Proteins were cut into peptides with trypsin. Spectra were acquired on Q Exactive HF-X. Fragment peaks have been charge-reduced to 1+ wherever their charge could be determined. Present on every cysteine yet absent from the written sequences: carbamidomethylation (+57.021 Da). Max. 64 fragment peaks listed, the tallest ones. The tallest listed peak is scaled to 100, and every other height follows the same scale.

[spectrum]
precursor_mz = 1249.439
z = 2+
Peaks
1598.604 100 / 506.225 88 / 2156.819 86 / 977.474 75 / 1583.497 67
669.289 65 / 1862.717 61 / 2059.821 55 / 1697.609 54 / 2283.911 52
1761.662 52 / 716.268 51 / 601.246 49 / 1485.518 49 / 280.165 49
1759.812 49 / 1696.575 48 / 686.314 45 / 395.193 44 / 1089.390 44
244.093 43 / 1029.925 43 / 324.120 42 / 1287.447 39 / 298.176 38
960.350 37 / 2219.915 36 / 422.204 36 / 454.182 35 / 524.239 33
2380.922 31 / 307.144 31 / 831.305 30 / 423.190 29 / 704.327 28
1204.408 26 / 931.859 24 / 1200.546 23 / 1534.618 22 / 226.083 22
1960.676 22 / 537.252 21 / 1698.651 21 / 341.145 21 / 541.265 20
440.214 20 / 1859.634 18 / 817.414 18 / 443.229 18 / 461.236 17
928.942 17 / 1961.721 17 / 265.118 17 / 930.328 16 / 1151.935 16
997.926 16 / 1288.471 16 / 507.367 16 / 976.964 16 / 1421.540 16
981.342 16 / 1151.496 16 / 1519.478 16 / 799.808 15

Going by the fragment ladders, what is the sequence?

Neutral precursor mass: 2496.863 Da, from m/z 1249.439 at charge 2+.

With water plus a proton (19.018) as the starting point, the y ladder from the C-terminus reads:
y2 307.144: +288.126 = a gap that could be C(+57.02) + K
y3 454.182: +147.038 = M(+15.99)
y4 601.246: +147.064 = F
y5 716.268: +115.022 = D
y6 831.305: +115.037 = D
y7 960.350: +129.045 = E
y8 1089.390: +129.040 = E
y9 1204.408: +115.018 = D
The whole peptide (MH+) lies 1293.46 above the last y ion, matching an open gap

Series: b; read from: N-terminus; start: a proton (1.007):
b2 244.093: +243.086 = a gap that could be D + Q, or E + N, or G + W
b3 341.145: +97.052 = P
b4 440.214: +99.069 = V
b5 541.265: +101.051 = T
b6 704.327: +163.062 = Y
b7 817.414: +113.087 = L/I

b 817.414 plus y 1204.408 differs from the neutral mass plus two protons by 477.06 = an open gap

These steps get as far as {243.086}PVTYL{477.06}DEEDDFM(ox){288.126}, leaving the gaps open. L stands for leucine or isoleucine, which have the same mass.

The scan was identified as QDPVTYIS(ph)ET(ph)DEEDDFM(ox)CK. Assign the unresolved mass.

243.086: QD, 243.086 by calculation
477.06: S(ph)ET(ph), 477.055 by calculation
288.126: C(cam)K, 288.126 by calculation
Its calculated mass is 2496.863 Da, and the precursor gives 2496.863.

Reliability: 0.99
Peaks accounted for:
b2-H2O 226.083
b2 244.093
int. TY 265.118
int. PVT-H2O 280.165
int. PVT 298.176
y2 307.144
b3-NH3 324.120
b3 341.145
b4-H2O 422.204
b4-NH3 423.190
b4 440.214
y3 454.182
b5-NH3 524.239
y4-CH4SO 537.252
b5 541.265
y4 601.246
b6-H2O 686.314
b6 704.327
y5 716.268
b7 817.414
y6 831.305
y14-H3PO4++ 930.328
y7 960.350
y8 1089.390
y9 1204.408
y10-H3PO4 1287.447
y12-H3PO4 1583.497
y13-H3PO4 1696.575
y14-H3PO4 1859.634
y15-H3PO4 1960.676
y17-H3PO4 2156.819